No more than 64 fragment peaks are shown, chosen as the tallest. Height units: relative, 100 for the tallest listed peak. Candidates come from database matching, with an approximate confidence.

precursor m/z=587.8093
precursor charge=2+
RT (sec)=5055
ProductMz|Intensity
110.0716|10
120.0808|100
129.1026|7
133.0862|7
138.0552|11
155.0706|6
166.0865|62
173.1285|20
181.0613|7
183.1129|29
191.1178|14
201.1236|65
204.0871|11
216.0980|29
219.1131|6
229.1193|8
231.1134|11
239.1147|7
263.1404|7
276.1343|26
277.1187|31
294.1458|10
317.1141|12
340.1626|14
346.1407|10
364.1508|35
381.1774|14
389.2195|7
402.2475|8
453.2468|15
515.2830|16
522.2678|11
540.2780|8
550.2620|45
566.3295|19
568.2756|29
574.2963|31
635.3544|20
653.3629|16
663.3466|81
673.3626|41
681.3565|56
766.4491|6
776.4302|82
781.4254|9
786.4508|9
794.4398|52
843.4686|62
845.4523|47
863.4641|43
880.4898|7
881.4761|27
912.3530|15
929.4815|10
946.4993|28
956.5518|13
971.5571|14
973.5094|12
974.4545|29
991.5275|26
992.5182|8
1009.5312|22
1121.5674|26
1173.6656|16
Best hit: EVTTHILSQF (0.99)
Mods: none; Formula: C53H83N13O17; Monoisotopic mass: 1173.6030 Da; Explained intensity: 65%; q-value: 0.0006; Taxon: Homo sapiens; Observed mass: 1173.604 Da
Peak labels:
166.0865  y1+
294.1458  y2+
381.1774  y3+
845.4523  y7+
946.4993  y8+
229.1193  b2+
568.2756  b5+
681.3565  b6+
794.4398  b7+
881.4761  b8+
1009.5312  b9+
276.1343  y2-H2O+
277.1187  y2-NH3+
364.1508  y3-NH3+
929.4815  y8-NH3+
550.2620  b5-H2O+
663.3466  b6-H2O+
776.4302  b7-H2O+
863.4641  b8-H2O+
991.5275  b9-H2O+
201.1236  a2+
540.2780  a5+
653.3629  a6+
766.4491  a7+
216.0980  int. SQ
239.1147  int. TH
340.1626  int. TTH
453.2468  int. TTHI
110.0716  immonium H
120.0808  immonium F

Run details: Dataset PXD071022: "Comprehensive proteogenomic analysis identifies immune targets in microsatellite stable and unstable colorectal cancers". The sample analysed here came from Homo sapiens. Experimental condition: material: primary tumor tissue (colon); clinical group: colorectal adenocarcinoma; extract: HLA class I peptides (W6/32 immunoprecipitation). Keep in mind that nobody digested this sample with a protease before measuring it. The spectra were recorded on Orbitrap Ascend.